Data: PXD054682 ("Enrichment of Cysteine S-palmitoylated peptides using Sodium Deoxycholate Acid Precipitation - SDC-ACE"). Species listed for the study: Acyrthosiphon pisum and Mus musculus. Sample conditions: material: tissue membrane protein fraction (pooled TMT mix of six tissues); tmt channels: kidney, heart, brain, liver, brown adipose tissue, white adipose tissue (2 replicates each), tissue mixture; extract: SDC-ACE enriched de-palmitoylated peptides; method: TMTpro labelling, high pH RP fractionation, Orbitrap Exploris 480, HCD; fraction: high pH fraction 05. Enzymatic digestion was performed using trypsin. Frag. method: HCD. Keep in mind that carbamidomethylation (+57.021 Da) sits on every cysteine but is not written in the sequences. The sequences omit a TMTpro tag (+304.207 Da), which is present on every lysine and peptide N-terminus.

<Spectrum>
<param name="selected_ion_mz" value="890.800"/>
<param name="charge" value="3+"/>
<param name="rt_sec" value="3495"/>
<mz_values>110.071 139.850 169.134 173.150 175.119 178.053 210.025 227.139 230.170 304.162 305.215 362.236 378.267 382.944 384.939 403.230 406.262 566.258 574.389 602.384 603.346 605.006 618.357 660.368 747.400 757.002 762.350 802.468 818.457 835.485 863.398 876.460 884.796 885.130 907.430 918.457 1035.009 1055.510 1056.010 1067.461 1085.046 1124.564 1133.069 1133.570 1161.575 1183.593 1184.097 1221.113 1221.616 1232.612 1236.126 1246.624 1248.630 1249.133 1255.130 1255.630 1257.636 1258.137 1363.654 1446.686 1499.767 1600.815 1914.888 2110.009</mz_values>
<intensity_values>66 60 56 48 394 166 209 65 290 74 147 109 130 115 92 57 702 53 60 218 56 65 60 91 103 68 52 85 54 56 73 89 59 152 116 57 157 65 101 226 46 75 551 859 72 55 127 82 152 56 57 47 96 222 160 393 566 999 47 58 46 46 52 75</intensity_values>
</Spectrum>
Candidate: TPVSEH[+15.9949]VTKCCSGSLVER - likely
Measured neutral mass: 2669.378 Da
Fragment ions: 110.07 [immonium H]; 175.12 [y1]; 304.16 [y2]; 305.22 [cleaved tag]; 378.27 [a1]; 403.23 [y3]; 406.26 [b1]; 566.26 [int(PVSEH[+15.9949])]; 574.39 [a3]; 602.38 [b3]; 603.35 [y5]; 660.37 [y6]; 747.40 [y7]; 802.47 [b9^2+]; 818.46 [b5]; 884.80 [prec-H2O^3+]; 885.13 [prec-NH3^3+]; 907.43 [y8]; 918.46 [y13-NH3^2+]; 1035.01 [y15^2+]; 1067.46 [y9]; 1124.56 [y17-NH3^2+]; 1133.07 [y17^2+]; 1133.57 [y17^2+ isotope]; 1248.63 [b17^2+]; 1249.13 [b17^2+ isotope]; 1499.77 [y10]; 1600.82 [y11]